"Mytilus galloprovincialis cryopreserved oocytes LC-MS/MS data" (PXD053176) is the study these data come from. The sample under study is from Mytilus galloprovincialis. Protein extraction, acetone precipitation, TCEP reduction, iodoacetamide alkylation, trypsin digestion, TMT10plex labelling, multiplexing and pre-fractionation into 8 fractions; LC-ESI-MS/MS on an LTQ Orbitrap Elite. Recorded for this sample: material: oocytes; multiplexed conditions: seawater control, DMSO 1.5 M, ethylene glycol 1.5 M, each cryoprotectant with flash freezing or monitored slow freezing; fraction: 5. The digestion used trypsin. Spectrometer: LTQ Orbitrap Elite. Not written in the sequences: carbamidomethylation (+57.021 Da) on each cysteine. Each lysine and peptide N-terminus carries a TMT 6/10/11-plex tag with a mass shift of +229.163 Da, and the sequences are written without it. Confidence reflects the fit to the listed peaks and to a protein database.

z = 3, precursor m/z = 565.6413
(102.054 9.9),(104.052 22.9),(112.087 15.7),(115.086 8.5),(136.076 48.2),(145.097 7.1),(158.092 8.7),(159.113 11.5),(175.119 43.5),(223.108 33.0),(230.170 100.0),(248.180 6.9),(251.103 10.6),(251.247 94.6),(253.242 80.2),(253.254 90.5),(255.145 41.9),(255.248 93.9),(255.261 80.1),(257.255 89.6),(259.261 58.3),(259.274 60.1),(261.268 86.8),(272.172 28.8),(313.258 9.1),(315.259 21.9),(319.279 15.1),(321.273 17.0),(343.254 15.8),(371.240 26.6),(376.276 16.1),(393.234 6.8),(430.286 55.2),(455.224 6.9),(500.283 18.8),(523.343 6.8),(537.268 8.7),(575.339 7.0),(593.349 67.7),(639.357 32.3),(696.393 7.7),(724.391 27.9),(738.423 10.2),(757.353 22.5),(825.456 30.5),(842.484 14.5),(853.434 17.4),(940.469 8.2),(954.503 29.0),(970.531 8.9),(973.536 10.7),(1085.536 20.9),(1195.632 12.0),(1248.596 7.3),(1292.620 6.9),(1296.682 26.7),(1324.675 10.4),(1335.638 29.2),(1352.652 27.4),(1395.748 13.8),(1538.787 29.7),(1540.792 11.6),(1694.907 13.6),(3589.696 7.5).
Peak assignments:
y1 +R 175.119
y2 +P 272.172
y3 +V 371.240
y4 +E 500.283
y7 +SVR 842.484
y11 1352.652
b1 +I 343.254
b2 +S 430.286
b3 +Y 593.349
b4 +M 724.391
b5 +E 853.434
b6 +S 940.469
b8 +VR 1195.632
b9 +E 1324.675
y1-NH3 158.092
y2-NH3 255.145
y5-NH3 639.357
y6-NH3 738.423
y7-NH3 825.456
y8-NH3 954.503
y9-NH3 1085.536
y10-NH3 1248.596
y11-NH3 1335.638
b3-H2O 575.339
a1 315.259
a4 696.393
a9 1296.682
precursor 1694.907
Imm-E 102.054
Imm-M 104.052
Imm-R-NH3 112.087
Imm-Y 136.076
cleaved tag 230.170
Peptide candidates:
* ISYMESVREVPR (confident, 99%)
Elemental formula: C71[13C]4H124N19[15N]O22S | Mass error: -0.2 ppm | Intensity explained: 46% | Cleavages seen: 10 of 11 | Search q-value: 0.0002 | Protein match: Hemicentin (MGAL_10B047027, A0A8B6FU41) | Species: Mytilus galloprovincialis | Observed mass: 1693.902 Da